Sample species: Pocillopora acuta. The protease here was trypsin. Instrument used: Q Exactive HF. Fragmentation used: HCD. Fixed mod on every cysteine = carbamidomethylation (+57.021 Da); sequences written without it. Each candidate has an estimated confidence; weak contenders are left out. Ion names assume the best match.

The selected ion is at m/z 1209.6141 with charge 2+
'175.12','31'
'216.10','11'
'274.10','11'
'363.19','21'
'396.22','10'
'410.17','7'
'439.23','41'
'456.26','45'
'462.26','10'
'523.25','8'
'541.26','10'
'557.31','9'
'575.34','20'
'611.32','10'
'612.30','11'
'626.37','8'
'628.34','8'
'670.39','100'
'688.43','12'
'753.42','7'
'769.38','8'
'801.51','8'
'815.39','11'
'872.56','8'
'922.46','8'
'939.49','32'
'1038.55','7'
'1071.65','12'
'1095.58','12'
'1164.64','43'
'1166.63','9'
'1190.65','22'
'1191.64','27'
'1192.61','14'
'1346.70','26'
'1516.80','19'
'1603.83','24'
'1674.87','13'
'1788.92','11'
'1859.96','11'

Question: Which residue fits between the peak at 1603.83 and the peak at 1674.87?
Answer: Gap: 71.04 | Match: alanine (A) | Residue mass: 71.04

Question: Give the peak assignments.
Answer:
int(ASG): 216.10
b3: 274.10
y3: 363.19
y4: 462.26
b6-H2O: 541.26
y5: 575.34
b7-H2O: 612.30
y6: 688.43
y7: 801.51
b9: 815.39
y11: 1071.65
y13: 1346.70
y15: 1516.80
y16: 1603.83
y17: 1674.87
y18: 1788.92
y19: 1859.96

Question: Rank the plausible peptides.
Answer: DGTITAANASGICDGAAALILVSEK
Probability correct: 99%
Lower-ranked matches: none close

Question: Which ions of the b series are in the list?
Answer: b3 and b9.